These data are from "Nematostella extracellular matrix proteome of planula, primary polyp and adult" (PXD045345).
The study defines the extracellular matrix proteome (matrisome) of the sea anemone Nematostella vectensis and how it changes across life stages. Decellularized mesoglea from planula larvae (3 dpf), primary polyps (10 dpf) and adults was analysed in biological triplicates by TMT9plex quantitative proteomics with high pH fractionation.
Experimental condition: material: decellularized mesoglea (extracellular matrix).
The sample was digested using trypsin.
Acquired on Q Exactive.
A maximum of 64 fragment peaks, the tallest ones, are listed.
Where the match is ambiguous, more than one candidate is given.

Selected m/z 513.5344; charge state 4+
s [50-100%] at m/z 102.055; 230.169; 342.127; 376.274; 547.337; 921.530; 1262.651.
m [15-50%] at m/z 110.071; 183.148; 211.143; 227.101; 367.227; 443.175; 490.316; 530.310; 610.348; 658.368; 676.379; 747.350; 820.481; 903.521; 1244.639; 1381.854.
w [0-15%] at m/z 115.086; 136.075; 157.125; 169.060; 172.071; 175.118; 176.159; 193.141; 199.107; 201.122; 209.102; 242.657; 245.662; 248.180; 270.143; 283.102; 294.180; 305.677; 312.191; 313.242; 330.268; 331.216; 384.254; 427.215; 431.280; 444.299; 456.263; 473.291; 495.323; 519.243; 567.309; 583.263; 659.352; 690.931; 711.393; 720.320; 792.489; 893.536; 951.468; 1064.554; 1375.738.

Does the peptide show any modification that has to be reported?
Yes (a TMT 6/10/11-plex tag on K2 and a TMT 6/10/11-plex tag on K14).

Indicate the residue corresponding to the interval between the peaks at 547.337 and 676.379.
A gap of 129.042 fits glutamate (E), residue mass 129.043.

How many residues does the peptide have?
Peptide length = 14 residues.

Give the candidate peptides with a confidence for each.
- HK(+229.16)DPLTPEDIEGNK(+229.16) | very strong

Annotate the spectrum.
mz,ion
376.274,y1
490.316,y2
245.662,y2²⁺
547.337,y3
676.379,y4
495.323,b2
610.348,b3
305.677,b3²⁺
820.481,b5
921.530,b6
1262.651,b9
1375.738,b10
473.291,y2-NH3
530.310,y3-NH3
658.368,y4-H2O
659.352,y4-NH3
903.521,b6-H2O
1244.639,b9-H2O
792.489,a5
893.536,a6
172.071,int(GN)
183.148,int(PL-CO)
199.107,int(TP)
211.143,int(PL)
227.101,int(PE)
294.180,int(PLT-H2O)
312.191,int(PLT)
342.127,int(PED)
427.215,int(DPLT)
443.175,int(TPED)
102.055,Imm-E
110.071,Imm-H
230.169,cleaved tag